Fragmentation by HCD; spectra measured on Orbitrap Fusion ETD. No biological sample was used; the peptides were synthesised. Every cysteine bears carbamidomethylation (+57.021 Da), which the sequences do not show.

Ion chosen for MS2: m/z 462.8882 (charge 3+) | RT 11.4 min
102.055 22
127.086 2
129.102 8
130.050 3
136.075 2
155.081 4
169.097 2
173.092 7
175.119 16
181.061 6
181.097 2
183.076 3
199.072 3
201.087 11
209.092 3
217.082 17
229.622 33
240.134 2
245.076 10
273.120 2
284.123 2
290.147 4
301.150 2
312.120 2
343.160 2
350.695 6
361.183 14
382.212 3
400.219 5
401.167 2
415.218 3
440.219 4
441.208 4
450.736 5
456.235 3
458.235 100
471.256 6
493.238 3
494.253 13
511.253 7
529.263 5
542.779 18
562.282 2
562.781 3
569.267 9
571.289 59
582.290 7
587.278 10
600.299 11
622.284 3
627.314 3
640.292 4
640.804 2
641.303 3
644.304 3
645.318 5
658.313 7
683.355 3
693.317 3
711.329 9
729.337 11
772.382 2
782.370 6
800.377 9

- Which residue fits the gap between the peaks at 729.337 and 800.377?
  Gap: 71.040 | Match: alanine (A) | Residue mass: 71.037

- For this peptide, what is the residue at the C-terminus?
  Arginine, symbol R.

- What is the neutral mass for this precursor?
  With 1.00728 as the proton mass, (m/z − 1.00728) × 3 = 1385.643 Da.

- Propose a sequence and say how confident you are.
  AEKAAEEAEPADR, 0.99

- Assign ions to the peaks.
  102.06 imm. E; 169.10 internal-PA; 173.09 a2; 175.12 y1; 181.10 y3^2; 183.08 b2-H2O; 201.09 b2; 229.62 y4^2; 273.12 y2-NH3; 284.12 internal-PAD; 290.15 y2; 361.18 y3; 382.21 b4-H2O; 400.22 b4; 401.17 internal-AAEE; 440.22 y4-H2O; 441.21 y4-NH3; 458.24 y4; 471.26 b5; 569.27 y5-H2O; 582.29 b6-H2O; 587.28 y5; 600.30 b6; 658.31 y6; 711.33 b7-H2O; 729.34 b7; 772.38 a8; 782.37 b8-H2O; 800.38 b8

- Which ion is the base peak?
  m/z 458.235 represents y4, namely the last 4 residues (PADR), charge 1+.

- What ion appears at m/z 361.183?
  m/z 361.183 is due to y3, that is, the last 3 residues (ADR), charge 1+.

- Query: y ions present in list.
  y1, y2, y3, y4, y5 and y6.

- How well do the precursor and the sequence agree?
  The calculated m/z comes out at 462.8880, for an error of +0.3 ppm.